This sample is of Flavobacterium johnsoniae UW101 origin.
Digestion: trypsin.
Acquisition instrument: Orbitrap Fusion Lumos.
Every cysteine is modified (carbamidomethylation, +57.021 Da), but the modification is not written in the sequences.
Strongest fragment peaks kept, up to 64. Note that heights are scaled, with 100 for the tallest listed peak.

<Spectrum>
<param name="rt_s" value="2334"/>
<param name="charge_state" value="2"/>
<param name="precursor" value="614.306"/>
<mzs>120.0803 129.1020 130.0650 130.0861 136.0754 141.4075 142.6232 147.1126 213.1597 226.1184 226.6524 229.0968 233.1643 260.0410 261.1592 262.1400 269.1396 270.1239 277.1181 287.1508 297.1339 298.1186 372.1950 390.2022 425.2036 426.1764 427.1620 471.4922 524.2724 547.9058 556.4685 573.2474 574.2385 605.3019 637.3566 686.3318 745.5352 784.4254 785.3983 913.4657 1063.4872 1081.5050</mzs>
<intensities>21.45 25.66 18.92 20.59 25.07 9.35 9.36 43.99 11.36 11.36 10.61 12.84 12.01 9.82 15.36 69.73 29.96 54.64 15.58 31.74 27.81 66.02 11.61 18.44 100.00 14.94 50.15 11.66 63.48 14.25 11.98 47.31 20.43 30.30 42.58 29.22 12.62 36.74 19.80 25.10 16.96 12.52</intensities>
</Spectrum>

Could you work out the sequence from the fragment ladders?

Precursor: m/z 614.306; charge: 2+; neutral mass: 1226.597 Da.

y series, read from the C-terminus, starting from water plus a proton (19.018):
y1 147.1126: +128.0948 = K
y2 262.1400: +115.0274 = D
y3 425.2036: +163.0636 = Y
y4 524.2724: +99.0688 = V
y5 637.3566: +113.0842 = L/I
y6 784.4254: +147.0688 = F
y7 913.4657: +129.0403 = E
From the final y ion to the whole peptide (MH+): 314.14 = possibly Q + W (order not shown)

Partial sequence: (314.14 Da)EFLVYDK. Mass does not tell L from I, so L stands for either.

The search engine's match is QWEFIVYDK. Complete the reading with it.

314.14: QW, 314.138 by calculation
Peptide mass: 1226.597 Da (calculated).

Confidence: 99%
Identified fragments: {"immonium F": 120.0803, "y(1)-H2O": 129.1020, "y(1)-NH3": 130.0861, "immonium Y": 136.0754, "y(1)": 147.1126, "int. IV": 213.1597, "int. FI-CO": 233.1643, "int. FI": 261.1592, "y(2)": 262.1400, "int. EF": 277.1181, "a(2)": 287.1508, "b(2)-H2O": 297.1339, "b(2)-NH3": 298.1186, "int. EFI-H2O": 372.1950, "int. EFI": 390.2022, "y(3)": 425.2036, "b(3)-H2O": 426.1764, "b(3)-NH3": 427.1620, "y(4)": 524.2724, "b(4)-H2O": 573.2474, "parent-H2O++": 605.3019, "y(5)": 637.3566, "b(5)-H2O": 686.3318, "y(6)": 784.4254, "b(6)-H2O": 785.3983, "y(7)": 913.4657, "b(8)-H2O": 1063.4872, "b(8)": 1081.5050}